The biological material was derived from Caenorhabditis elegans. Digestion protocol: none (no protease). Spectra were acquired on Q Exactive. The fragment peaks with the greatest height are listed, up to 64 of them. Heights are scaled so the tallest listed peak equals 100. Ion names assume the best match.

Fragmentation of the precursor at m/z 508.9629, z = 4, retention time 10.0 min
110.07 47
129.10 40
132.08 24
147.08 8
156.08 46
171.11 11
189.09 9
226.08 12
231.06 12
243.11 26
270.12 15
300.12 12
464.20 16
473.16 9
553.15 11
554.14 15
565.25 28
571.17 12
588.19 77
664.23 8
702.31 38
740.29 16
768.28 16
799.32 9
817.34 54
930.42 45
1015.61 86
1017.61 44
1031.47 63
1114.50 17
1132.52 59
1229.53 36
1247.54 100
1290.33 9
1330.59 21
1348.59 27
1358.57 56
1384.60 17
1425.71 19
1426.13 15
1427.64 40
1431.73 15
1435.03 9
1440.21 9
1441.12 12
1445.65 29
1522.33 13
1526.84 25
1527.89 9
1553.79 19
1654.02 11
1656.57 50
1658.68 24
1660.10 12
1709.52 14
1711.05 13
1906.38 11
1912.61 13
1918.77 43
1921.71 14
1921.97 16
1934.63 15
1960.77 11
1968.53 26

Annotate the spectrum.
156.08 is y1, 270.12 is y2, 464.20 is y4, 565.25 is y5, 189.09 is y5(3+), 702.31 is y6, 817.34 is y7, 930.42 is y8, 1031.47 is y9, 1132.52 is y10, 1247.54 is y11, 1348.59 is y12, 1445.65 is y13, 1918.77 is y17, 243.11 is b2, 473.16 is b4, 588.19 is b5, 799.32 is y7-H2O, 1114.50 is y10-H2O, 1229.53 is y11-H2O, 1330.59 is y12-H2O, 1427.64 is y13-H2O, 1658.68 is y15-NH3, 226.08 is b2-NH3, 571.17 is b5-NH3, 768.28 is b7-H2O, 231.06 is int(DD), 110.07 is immonium H

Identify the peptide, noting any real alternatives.
NQDDDPTDTTIDHTGHNH (prob. 0.99)

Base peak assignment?
That peak, m/z 1247.54, is y11: the last 11 residues (DTTIDHTGHNH), charge 1+.

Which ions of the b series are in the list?
b2, b4 and b5.

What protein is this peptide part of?
Filaggrin-like (CELE_F40F8.5, H2L2A2), residues 196 to 213.